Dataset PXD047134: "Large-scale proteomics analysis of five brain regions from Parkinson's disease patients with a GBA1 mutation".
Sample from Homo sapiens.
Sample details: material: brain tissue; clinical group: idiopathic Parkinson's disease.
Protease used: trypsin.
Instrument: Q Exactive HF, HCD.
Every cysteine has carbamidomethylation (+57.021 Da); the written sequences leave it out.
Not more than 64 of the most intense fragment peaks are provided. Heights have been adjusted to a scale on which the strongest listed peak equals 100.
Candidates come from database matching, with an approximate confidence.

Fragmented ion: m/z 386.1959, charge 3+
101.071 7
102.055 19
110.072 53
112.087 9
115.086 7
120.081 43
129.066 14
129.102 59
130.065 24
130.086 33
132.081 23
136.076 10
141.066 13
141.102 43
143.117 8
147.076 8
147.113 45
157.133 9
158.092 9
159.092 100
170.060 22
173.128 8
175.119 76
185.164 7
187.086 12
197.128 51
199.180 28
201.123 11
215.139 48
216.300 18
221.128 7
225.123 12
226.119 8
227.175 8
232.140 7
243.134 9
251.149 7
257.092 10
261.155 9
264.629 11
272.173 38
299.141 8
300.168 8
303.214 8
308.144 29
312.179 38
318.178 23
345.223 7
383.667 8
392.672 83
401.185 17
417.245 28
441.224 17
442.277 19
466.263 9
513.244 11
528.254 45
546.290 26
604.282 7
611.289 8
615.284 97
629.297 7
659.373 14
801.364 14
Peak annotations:
  175.119 y1 +R
  312.179 y2 +H
  441.224 y3 +E
  528.254 y4 +S
  264.629 y4(2+)
  615.284 y5 +S
  308.144 y5(2+)
  801.364 y6 +W
  401.185 y6(2+)
  243.134 b2 +EL
  158.092 y1-NH3
  299.141 y5-H2O(2+)
  392.672 y6-NH3(2+)
  225.123 b2-H2O
  102.055 a1
  215.139 a2
  199.180 internal LL-CO
  227.175 internal LL
  272.173 internal LW-CO
  300.168 internal LW
  110.072 immonium H
  112.087 immonium R-NH3
  159.092 immonium W
Rank 1: ELLWSSEHR - firm
Modifications: none
Formula: C51H77N15O16
Theoretical neutral mass: 1155.5673 Da
Error: -1.2 ppm
Share of listed intensity explained: 53%
Cleavages seen: 7 of 8
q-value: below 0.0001
Source protein: PEX5-related protein (PEX5L, Q8IYB4)
Location: 207-215
Protein's organism: Homo sapiens
Order not shown by the fragments: E1-L2